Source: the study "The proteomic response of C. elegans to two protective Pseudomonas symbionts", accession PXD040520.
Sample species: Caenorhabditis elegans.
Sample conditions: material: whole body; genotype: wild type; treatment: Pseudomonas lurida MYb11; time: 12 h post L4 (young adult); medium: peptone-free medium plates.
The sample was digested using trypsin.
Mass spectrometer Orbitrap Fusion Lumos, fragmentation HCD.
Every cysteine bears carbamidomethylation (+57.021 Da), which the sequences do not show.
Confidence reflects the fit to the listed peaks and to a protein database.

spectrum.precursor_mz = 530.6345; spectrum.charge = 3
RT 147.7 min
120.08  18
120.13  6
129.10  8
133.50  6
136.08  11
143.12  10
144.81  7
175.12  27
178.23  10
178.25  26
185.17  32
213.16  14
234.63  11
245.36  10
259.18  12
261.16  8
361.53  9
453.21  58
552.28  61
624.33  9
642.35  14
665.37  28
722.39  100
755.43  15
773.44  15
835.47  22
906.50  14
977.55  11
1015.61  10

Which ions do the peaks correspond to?
175.12: y1 +R, 453.21: y3 +YD, 552.28: y4 +V, 665.37: y5 +L, 722.39: y6 +G, 835.47: y7 +L, 977.55: y9 +AA, 213.16: b2 +VL, 755.43: b8, 624.33: y12-NH3²⁺, 185.17: a2, 136.08: imm(Y)

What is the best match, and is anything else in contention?
* VLIDTAAALGLVYDR 0.99

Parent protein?
Delta(9)-fatty-acid desaturase fat-6 (fat-6, G5EGN2), residues 299 to 313.

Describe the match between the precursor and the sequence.
The error is -0.5 ppm relative to the theoretical m/z of 530.6348.